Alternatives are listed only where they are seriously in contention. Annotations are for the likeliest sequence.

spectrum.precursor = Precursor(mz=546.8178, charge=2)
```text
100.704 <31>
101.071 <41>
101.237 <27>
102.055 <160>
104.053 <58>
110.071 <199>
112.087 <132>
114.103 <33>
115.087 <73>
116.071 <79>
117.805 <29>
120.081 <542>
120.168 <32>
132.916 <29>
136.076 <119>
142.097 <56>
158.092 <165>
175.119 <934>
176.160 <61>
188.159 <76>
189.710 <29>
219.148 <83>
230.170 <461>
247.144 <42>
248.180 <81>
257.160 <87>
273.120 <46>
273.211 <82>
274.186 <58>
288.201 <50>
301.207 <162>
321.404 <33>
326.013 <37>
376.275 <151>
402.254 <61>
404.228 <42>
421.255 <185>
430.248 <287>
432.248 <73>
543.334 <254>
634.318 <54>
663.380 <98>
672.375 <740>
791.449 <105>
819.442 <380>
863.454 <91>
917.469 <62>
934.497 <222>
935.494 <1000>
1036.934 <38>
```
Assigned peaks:
175.119: y(1)
274.186: y(2)
421.255: y(3)
663.380: y(5)
301.207: b(1)
430.248: b(2)
543.334: b(3)
672.375: b(4)
819.442: b(5)
158.092: y(1)-NH3
257.160: y(2)-NH3
404.228: y(3)-NH3
273.211: a(1)
402.254: a(2)
791.449: a(5)
219.148: int FV-CO
247.144: int FV
102.055: immonium E
112.087: immonium R-NH3
120.081: immonium F
230.170: whole tag
Call: [+229.1629]-AEIEFVR
Confidence in the match: 0.98
Modifications: a TMT 6/10/11-plex tag on the N-terminus | Elemental formula: C47[13C]4H82N11[15N]O14 | Error: +3.0 ppm | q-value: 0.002 | Protein: Guanine deaminase (NEMVEDRAFT_v1g244236, A7SC37) | Position in protein: 243-249

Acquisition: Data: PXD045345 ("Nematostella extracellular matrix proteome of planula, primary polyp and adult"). The sample material stems from Nematostella vectensis. Protease used: trypsin. Instrument = Q Exactive.